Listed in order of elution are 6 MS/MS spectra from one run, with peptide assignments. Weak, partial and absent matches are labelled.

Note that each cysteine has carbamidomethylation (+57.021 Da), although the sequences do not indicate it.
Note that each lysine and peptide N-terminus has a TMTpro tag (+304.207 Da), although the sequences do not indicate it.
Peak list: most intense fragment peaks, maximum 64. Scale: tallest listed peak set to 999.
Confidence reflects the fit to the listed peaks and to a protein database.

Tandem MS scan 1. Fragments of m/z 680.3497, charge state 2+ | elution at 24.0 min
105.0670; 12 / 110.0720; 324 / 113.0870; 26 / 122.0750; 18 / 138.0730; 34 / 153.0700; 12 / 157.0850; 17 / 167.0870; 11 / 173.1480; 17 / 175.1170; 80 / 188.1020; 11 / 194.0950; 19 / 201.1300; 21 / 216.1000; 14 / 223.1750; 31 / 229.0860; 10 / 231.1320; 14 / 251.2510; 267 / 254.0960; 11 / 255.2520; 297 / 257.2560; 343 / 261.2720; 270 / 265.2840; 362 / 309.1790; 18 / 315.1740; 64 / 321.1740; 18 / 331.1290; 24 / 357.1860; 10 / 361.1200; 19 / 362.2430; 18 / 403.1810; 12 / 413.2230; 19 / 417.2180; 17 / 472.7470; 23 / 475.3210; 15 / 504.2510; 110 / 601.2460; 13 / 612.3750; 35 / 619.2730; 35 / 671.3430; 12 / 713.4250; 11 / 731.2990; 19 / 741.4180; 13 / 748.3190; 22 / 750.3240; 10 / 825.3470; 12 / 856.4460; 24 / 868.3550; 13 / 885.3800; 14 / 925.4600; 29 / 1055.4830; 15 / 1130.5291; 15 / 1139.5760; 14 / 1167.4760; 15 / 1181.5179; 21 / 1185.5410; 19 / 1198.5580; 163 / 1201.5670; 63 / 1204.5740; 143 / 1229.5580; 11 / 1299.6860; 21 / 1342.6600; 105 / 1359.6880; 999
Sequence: GIHEDSQNR
Confidence in the match: 0.95
Other possibilities: none
Theoretical neutral mass: 1358.6863 Da | Matched intensity: 40% | Peptide ends: one end was not made by the enzyme | Residues the ladder does not order: G1-I2, Q7-N8
Marked peaks: 110.0720 = imm(H), 175.1170 = y(1), 417.2180 = y(3), 475.3210 = b(2), 504.2510 = y(4), 612.3750 = b(3), 619.2730 = y(5), 671.3430 = p-H2O++, 713.4250 = a(4), 731.2990 = y(6)-NH3, 741.4180 = b(4), 748.3190 = y(6), 856.4460 = b(5), 868.3550 = y(7)-NH3, 885.3800 = y(7), 925.4600 = b(6)-H2O, 1359.6880 = p

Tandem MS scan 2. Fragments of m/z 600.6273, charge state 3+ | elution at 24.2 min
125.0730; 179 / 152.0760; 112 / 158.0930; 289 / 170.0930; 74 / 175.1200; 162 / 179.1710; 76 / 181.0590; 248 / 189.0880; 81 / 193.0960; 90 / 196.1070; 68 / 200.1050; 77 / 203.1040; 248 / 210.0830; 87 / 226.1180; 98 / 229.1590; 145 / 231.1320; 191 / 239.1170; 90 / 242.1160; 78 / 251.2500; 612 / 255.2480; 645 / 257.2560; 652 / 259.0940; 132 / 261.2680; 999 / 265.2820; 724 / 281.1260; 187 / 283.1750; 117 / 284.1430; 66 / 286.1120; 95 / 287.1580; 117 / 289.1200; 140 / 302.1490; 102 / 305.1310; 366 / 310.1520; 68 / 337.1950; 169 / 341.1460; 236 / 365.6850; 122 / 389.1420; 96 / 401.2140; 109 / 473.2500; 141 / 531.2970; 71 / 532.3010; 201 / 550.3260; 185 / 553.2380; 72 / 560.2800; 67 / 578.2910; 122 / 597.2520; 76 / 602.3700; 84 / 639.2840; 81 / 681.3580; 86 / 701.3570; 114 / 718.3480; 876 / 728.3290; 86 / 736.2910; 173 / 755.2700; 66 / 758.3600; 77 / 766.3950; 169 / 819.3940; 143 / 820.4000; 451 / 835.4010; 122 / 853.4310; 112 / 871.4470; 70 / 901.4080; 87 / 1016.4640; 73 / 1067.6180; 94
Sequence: TGSESSQTGTSAT(-18.01)SGR
Confidence in the match: 0.50
Other possibilities: TGSESSQTGT(-18.01)SATSGR (prob. 0.20); TGSESSQTGTSATS(-18.01)GR (prob. 0.10)
The fragments leave the site open.
Species: Cricetulus griseus
Marked peaks (top candidate): 158.0930 = y(1)-NH3, 175.1200 = y(1), 193.0960 = y(4)-NH3++, 242.1160 = internal SAT(-18.01), 302.1490 = y(3)-NH3, 473.2500 = y(5), 532.3010 = b(3)-H2O, 550.3260 = b(3), 560.2800 = y(6), 718.3480 = y(8), 766.3950 = b(5), 819.3940 = y(9), 835.4010 = b(6)-H2O, 853.4310 = b(6), 1016.4640 = y(11)-H2O

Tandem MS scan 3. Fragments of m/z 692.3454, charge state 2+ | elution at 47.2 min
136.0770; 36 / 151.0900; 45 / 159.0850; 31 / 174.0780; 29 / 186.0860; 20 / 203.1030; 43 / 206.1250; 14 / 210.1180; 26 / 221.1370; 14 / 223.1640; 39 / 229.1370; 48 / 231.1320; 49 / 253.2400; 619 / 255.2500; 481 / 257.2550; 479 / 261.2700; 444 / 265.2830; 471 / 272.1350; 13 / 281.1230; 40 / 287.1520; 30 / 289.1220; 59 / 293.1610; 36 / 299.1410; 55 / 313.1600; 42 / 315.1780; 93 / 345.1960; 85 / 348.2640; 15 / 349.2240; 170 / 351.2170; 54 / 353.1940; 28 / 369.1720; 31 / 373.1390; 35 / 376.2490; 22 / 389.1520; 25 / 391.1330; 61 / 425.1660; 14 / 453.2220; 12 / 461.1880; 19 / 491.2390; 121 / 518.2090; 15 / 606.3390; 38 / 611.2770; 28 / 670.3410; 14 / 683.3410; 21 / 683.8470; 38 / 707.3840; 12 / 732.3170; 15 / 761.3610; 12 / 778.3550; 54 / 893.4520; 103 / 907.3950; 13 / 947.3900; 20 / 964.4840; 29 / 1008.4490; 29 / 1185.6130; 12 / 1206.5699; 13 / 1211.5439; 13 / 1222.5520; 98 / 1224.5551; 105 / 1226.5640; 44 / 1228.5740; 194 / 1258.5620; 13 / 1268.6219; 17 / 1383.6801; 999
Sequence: ATETADAMNR
Confidence in the match: 0.80
Other possibilities: none
Marked peaks: 272.1350 = y(2)-NH3, 376.2490 = b(1), 491.2390 = y(4), 606.3390 = b(3), 683.3410 = p-H2O++, 707.3840 = b(4), 778.3550 = y(7), 893.4520 = b(6), 907.3950 = y(8), 964.4840 = b(7), 1008.4490 = y(9), 1383.6801 = p

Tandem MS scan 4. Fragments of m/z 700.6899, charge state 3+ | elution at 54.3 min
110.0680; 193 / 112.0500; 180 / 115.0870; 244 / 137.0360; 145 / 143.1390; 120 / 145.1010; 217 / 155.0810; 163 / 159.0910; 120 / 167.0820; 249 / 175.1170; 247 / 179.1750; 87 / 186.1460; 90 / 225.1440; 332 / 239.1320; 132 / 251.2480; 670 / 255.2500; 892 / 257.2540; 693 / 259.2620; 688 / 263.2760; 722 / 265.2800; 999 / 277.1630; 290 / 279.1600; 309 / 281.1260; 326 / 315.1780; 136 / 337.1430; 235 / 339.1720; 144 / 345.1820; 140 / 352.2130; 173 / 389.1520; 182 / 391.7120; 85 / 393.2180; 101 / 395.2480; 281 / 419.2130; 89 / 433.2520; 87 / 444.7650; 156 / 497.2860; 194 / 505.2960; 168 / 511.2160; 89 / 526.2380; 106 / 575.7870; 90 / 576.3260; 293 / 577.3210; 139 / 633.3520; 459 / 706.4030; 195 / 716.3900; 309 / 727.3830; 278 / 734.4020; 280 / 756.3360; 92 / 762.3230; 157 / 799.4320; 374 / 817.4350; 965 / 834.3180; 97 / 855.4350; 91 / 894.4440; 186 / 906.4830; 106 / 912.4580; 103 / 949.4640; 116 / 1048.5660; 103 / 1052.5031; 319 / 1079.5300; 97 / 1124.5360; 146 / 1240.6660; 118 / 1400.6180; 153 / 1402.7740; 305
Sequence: EAAGTTAAAGT(-18.01)GGATEQPPR
Confidence in the match: 0.80
Other possibilities: EAAGTT(-18.01)AAAGTGGATEQPPR (prob. 0.05)
The fragments leave the site open.
Species: Cricetulus griseus
Marked peaks (top candidate): 175.1170 = y(1), 419.2130 = y(8)-H2O++, 497.2860 = y(4), 505.2960 = b(2), 576.3260 = b(3), 633.3520 = b(4), 706.4030 = a(5), 716.3900 = b(5)-H2O, 727.3830 = y(6), 734.4020 = b(5), 817.4350 = b(6)-H2O, 855.4350 = y(8), 894.4440 = y(9)-H2O, 906.4830 = b(7), 912.4580 = y(9), 1048.5660 = b(9), 1052.5031 = y(11)

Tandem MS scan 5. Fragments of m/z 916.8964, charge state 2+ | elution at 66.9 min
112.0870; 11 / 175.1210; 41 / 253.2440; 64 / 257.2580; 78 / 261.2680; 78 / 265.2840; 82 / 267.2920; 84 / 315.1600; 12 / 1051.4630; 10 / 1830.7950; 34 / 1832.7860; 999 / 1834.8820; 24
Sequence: DCSN(+0.98)GCSAPFAADR
Confidence in the match: 0.55
Other possibilities: none
Marked peaks: 112.0870 = imm(R-NH3), 175.1210 = y(1), 1051.4630 = y(10), 1832.7860 = p

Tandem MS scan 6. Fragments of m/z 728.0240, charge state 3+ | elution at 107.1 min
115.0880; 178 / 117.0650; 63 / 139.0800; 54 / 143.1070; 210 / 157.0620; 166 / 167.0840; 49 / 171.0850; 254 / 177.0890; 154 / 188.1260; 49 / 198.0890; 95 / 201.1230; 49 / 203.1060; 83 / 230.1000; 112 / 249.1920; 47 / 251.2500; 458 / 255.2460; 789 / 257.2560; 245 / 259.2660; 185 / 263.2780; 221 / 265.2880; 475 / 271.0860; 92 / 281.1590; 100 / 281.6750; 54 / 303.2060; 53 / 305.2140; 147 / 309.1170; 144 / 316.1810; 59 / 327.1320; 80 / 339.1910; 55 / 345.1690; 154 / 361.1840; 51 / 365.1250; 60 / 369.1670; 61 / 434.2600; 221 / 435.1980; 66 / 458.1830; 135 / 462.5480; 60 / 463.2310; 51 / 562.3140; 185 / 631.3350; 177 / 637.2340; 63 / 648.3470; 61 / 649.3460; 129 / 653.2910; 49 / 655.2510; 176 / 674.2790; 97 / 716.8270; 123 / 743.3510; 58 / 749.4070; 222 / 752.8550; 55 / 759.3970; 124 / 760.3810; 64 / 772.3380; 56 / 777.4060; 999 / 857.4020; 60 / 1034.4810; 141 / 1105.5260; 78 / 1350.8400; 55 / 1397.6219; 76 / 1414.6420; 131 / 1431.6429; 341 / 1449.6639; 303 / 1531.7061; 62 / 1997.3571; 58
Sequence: EQSQPCAENTVLSSGLSA
Confidence in the match: 0.90
Other possibilities: none
Theoretical neutral mass: 2181.0544 Da | Matched intensity: 35% | Peptide ends: one end was not made by the enzyme | Residues the ladder does not order: P5-C6, E8-T10, V11-L16, S17-A18
Marked peaks: 177.0890 = y(2), 305.2140 = tag ion, 434.2600 = b(1), 562.3140 = b(2), 631.3350 = b(3)-H2O, 649.3460 = b(3), 749.4070 = a(4), 759.3970 = b(4)-H2O, 760.3810 = b(4)-NH3, 777.4060 = b(4), 1034.4810 = b(6), 1105.5260 = b(7), 1431.6429 = b(10)-H2O, 1449.6639 = b(10), 1531.7061 = b(11)-NH3

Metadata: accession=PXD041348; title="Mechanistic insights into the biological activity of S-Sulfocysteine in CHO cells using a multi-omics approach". Origin (species): Cricetulus griseus. Experimental condition: run type: fraction series; strain: CHO-K1 GS; material: cells; extract: tryptic peptides, high pH reversed-phase fraction; fraction: fraction 1. Proteolytic enzyme: trypsin. The measurements were made on timsTOF Pro.